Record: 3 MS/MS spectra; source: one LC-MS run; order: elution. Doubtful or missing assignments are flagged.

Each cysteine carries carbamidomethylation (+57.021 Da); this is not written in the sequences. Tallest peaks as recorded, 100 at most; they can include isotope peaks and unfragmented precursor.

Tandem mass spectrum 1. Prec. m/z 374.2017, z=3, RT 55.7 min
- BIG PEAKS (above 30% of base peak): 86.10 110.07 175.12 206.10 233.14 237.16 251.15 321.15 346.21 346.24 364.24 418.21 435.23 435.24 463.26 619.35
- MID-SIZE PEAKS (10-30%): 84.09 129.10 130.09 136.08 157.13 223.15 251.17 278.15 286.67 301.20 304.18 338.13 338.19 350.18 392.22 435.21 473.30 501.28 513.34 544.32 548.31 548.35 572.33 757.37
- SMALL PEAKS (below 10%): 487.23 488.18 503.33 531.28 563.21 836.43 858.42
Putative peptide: unidentified

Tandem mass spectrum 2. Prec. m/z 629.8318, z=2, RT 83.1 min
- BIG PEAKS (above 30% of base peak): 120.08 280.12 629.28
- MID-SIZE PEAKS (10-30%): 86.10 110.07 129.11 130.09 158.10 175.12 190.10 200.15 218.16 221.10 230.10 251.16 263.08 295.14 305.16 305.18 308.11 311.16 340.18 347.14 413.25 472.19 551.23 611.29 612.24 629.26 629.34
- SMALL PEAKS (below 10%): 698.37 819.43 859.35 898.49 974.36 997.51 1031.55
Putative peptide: unassigned

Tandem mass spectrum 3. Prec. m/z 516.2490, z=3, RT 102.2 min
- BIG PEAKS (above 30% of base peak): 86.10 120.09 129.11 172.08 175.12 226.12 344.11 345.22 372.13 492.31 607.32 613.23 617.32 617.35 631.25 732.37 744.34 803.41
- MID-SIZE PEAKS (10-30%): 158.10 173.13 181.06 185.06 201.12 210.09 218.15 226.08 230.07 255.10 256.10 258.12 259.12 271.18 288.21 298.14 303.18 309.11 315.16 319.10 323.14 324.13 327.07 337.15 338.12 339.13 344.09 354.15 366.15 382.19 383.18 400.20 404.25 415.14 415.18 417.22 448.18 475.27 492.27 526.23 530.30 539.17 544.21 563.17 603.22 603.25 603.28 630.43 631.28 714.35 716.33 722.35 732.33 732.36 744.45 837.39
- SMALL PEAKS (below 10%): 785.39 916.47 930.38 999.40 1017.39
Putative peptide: not identified

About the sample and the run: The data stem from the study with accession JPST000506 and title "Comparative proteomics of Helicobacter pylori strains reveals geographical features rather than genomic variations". Experimental condition: organism: Helicobacter pylori. Digestion protease: trypsin.